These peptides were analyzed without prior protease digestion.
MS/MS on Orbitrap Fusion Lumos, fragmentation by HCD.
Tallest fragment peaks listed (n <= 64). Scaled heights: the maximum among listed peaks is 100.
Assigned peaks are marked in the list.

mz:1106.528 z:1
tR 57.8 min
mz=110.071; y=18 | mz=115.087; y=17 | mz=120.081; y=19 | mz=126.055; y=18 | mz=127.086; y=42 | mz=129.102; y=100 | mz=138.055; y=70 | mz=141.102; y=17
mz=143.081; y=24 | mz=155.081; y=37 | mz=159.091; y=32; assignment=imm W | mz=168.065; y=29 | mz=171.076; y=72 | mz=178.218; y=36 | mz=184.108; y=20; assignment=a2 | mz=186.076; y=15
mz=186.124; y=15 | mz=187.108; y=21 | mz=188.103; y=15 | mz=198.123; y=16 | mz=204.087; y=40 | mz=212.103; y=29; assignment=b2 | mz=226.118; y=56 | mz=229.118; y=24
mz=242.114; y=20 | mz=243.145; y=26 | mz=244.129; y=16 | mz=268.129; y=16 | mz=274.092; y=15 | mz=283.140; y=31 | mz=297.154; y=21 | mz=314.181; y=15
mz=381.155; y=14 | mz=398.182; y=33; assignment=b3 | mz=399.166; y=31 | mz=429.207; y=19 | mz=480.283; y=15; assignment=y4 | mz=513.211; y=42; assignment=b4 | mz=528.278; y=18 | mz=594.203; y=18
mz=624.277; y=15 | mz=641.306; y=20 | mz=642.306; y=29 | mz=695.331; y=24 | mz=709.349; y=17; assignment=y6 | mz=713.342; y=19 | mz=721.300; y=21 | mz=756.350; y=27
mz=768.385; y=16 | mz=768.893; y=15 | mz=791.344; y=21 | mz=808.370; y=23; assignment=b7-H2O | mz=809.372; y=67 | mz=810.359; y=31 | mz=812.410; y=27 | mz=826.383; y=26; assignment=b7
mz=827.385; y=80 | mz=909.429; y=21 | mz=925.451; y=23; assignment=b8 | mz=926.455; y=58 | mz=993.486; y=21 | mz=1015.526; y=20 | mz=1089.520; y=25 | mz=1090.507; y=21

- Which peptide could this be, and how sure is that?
    NPWDNKAVY	almost certain